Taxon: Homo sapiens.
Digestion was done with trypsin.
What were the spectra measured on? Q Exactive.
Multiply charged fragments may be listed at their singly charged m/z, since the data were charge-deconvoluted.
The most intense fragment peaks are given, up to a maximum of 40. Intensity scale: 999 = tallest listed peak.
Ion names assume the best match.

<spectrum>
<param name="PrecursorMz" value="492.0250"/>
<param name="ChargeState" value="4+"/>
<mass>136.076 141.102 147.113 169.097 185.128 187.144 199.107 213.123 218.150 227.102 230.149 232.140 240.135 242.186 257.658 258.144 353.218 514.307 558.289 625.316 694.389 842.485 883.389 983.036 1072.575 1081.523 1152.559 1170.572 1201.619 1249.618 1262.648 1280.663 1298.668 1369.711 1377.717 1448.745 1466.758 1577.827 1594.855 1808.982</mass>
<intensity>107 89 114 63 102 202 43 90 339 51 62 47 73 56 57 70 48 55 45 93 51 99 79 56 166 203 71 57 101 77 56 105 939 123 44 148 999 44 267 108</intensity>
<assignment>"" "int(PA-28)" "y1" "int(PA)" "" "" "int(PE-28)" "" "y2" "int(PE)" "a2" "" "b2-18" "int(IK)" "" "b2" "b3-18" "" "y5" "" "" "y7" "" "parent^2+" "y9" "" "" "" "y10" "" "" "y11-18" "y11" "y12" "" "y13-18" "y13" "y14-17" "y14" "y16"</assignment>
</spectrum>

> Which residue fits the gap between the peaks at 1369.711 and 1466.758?
The interval measures 97.047 and matches proline (P), residue mass 97.053.

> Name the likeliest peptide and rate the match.
(cam)-VTIKPAPETEKRPQDAK, probable, 90%

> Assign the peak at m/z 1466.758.
What appears at m/z 1466.758 is y13, namely the last 13 residues (PAPETEKRPQDAK), charge 1+.

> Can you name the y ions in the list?
y1, y2, y5, y7, y9, y10, y11, y12, y13, y14 and y16.

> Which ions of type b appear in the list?
b2.

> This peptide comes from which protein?
Complement C3 (C3, P01024), residues 1365 to 1381.